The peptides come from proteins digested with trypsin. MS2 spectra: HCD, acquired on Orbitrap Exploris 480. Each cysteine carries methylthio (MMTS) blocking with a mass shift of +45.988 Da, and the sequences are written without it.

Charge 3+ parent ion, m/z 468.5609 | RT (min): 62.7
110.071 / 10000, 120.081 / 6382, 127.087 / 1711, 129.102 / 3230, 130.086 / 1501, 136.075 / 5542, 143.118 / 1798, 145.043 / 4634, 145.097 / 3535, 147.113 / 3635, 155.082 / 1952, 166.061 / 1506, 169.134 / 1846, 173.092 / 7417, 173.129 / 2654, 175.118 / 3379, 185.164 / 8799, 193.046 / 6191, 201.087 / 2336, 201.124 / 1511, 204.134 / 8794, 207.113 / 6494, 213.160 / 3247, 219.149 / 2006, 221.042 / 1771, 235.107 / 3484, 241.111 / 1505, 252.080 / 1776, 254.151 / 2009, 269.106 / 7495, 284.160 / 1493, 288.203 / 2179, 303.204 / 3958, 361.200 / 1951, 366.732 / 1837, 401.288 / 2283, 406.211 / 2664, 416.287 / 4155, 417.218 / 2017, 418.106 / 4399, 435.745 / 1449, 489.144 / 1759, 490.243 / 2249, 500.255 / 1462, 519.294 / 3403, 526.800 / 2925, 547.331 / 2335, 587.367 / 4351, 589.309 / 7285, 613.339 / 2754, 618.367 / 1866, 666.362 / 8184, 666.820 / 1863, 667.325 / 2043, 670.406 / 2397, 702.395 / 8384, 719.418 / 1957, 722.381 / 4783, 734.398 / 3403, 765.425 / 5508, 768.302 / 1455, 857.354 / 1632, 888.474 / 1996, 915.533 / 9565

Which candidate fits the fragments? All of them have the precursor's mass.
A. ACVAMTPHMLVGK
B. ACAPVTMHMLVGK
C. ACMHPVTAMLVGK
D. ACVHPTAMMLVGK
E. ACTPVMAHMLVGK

Which one? C, ACMHPVTAMLVGK.

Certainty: 99%
Peak identities:
mz,ion
110.071,immonium H
129.102,y1-H2O
130.086,y1-NH3
147.113,y1
193.046,a2
204.134,y2
221.042,b2
303.204,y3
416.287,y4
417.218,internal-TAML
418.106,internal-CMH
489.144,b4
500.255,internal-PVTAM
526.800,y10^2+
547.331,y5
613.339,internal-PVTAML
618.367,y6
666.820,y12^2+
667.325,y12^2+ M+1
702.395,y7-NH3
719.418,y7
768.302,b7-H2O
857.354,b8
915.533,y9
Likely co-fragmented peptide: ATVFLAMGK (2+), giving b2 173.092, y4 406.211, y5 519.294, y6 666.362, b7 734.398